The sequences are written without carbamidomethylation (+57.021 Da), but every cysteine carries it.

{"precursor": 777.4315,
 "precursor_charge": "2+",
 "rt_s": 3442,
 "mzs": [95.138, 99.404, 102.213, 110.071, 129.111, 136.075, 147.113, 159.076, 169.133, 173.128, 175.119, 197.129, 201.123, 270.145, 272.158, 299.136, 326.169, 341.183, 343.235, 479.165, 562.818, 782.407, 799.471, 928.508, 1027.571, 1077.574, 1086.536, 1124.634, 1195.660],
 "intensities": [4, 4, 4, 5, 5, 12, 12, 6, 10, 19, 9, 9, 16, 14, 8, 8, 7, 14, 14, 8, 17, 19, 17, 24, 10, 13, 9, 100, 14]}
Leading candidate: SLSAAPVEGSALQPVK, probability 99%
Modified residues: none; Molecular formula: C68H116N18O23; Monoisotopic mass: 1552.8461 Da; Matched intensity: 76%; Cleavages seen: 8 of 15; From protein: Methyltransferase domain-containing protein (TGME49_213740, S8GRP9); Location: 293-308; Residues the ladder does not order: S1-L2, S3-A4, G9-Q13, P14-V15
Explained peaks: y1 (147.113), y3 (343.235), y8 (799.471), y9 (928.508), y10 (1027.571), y11 (1124.634), y11^2 (562.818), y12 (1195.660), b2 (201.123), b3-H2O (270.145), b4-H2O (341.183), a2 (173.128), int SA (159.076), int PV-CO (169.133), int PV (197.129), int LSA (272.158), int PVE (326.169)

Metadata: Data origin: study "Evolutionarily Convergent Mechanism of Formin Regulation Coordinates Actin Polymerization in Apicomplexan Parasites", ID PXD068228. organism=Toxoplasma gondii ME49. Sample details: strain: ME49; extract: in-gel tryptic digest. Proteolysis was carried out with trypsin. Instrument for these spectra: Orbitrap Eclipse.